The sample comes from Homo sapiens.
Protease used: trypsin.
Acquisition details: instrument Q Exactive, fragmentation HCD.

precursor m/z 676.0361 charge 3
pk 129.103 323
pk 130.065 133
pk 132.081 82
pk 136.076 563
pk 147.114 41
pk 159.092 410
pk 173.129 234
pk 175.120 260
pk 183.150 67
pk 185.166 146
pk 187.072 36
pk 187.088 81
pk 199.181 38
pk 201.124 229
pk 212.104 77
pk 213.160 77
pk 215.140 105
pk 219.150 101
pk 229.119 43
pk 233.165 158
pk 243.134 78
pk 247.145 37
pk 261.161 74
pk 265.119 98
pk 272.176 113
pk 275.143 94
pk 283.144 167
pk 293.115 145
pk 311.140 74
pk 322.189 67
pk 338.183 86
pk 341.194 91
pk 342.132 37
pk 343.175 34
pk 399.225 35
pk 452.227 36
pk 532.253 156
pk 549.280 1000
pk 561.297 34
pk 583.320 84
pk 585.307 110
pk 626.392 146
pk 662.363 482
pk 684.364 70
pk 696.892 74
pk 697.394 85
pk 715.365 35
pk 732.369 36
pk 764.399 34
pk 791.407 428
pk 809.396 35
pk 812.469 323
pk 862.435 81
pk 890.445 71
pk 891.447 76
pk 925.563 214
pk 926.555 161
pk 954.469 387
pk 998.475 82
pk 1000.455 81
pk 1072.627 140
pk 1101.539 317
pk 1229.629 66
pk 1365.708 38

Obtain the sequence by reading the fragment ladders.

Neutral precursor mass: 2025.086 Da, from m/z 676.0361 at charge 3+.

y series, read from the C-terminus, starting from water plus a proton (19.018):
y1 175.120: +156.102 = R
y2 338.183: +163.063 = Y
y3 452.227: +114.044 = N
y4 549.280: +97.053 = P
y5 662.363: +113.083 = L/I
y6 791.407: +129.044 = E
y7 954.469: +163.062 = Y
y8 1101.539: +147.070 = F
Last y -> MH+ (whole peptide): 924.55 = residues not identified by this step

b-ion series, N-terminus onward, starting at 1.007 (a proton):
b? 626.392: +625.385 = residues not identified by this step
b? 812.469: +186.077 = W
b? 1072.627: +260.158 = possibly F + L/I

Joining the ladders at b 812.469 and y 1101.539: 113.09 = L/I

These steps get as far as <625.385>WLFYELPNYR, leaving the gaps open. Read L as L or I.

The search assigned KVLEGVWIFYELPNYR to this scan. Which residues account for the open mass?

KVLEGV weighs 625.380, for the gap of 625.385.
Its calculated mass is 2025.072 Da, and the precursor gives 2025.086.

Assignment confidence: near certain
Fragment ions:
  175.120 y_1
  338.183 y_2
  452.227 y_3
  549.280 y_4
  275.143 y_4^2
  662.363 y_5
  791.407 y_6
  954.469 y_7
  1101.539 y_8
  626.392 b_6
  812.469 b_7
  1072.627 b_9
  532.253 y_4-NH3
  891.447 y_14-NH3^2
  185.166 internal-VL-CO
  187.072 internal-EG
  212.104 internal-PN
  213.160 internal-VL
  215.140 internal-LE-CO
  233.165 internal-IF-CO
  243.134 internal-LE
  261.161 internal-IF
  265.119 internal-YE-CO
  283.144 internal-FY-CO
  293.115 internal-YE
  311.140 internal-FY
  343.175 internal-GVW
  399.225 internal-VLEG
  136.076 Imm-Y
  159.092 Imm-W